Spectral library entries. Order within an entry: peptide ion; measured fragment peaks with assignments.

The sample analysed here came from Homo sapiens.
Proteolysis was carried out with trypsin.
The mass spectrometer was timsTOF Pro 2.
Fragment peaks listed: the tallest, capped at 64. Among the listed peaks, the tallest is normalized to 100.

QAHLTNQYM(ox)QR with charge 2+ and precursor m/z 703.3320
333.193 2
337.158 9 b3
405.223 3
423.245 2
433.212 3 b4-NH3
450.221 4 y3
467.231 2
475.723 2
489.256 2
561.783 2
569.276 2
587.264 2
595.275 3 y9-NH3++
600.817 2
603.780 6 y9++
604.394 2
607.311 3
612.294 2
620.785 4
631.294 2
639.296 2 y10++
641.278 2
653.893 3
654.318 2
662.333 5
671.333 9 prec-CH4SO++
672.828 5
679.322 2
683.819 2
685.332 2
686.818 3
691.635 2
694.326 25 prec-H2O++
741.332 3 y5
742.390 3
758.415 2
791.372 6 y6-CH4SO
794.408 2
821.319 2
855.373 6 y6
880.408 2
885.394 2
892.445 11
894.431 4
904.397 2
928.457 3
956.428 26 y7
962.489 2
1005.505 6 y8-CH4SO
1054.471 2
1069.501 4 y8
1071.527 8
1142.569 13 y9-CH4SO
1177.571 2
1189.547 3 y9-NH3
1206.588 4 y9
1207.564 26
1214.530 2 b10-NH3
1324.642 22
1342.662 5
1371.625 18
1388.637 100
1405.655 99 prec
1408.868 5
Reliability: very high

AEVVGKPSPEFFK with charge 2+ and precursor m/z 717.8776
270.088 2
285.163 1
300.153 5 b3
316.153 1
318.144 2
328.184 1 int EVV
334.177 1
379.210 2
441.247 2 y3
450.325 1
484.254 2
499.262 1
518.773 2 y9++
519.205 2
558.275 3
589.307 1
612.734 2
624.842 2
645.339 1
647.697 2
658.800 1
664.808 2
667.351 5 y5
680.360 2
696.370 3
705.319 3 int PSPEFF
710.900 1
719.513 1
720.342 2
754.373 5 y6
755.318 2
776.313 1
831.405 1
833.413 5 y7-H2O
836.327 1
842.458 1
845.961 2
851.424 33 y7
875.431 3
878.460 4
883.496 2
890.435 2
939.479 1
971.487 8
974.469 1
979.533 5 y8
994.527 4 b10
1019.555 2
1033.485 1
1036.541 19 y9
1082.492 2
1124.476 2
1135.612 16 y10
1136.576 10
1175.579 5
1177.598 1
1234.697 11 y11
1272.636 2
1363.706 3 y12
1398.692 2
1416.741 3
1434.752 100 prec
1437.243 2
1701.135 2
Reliability: very high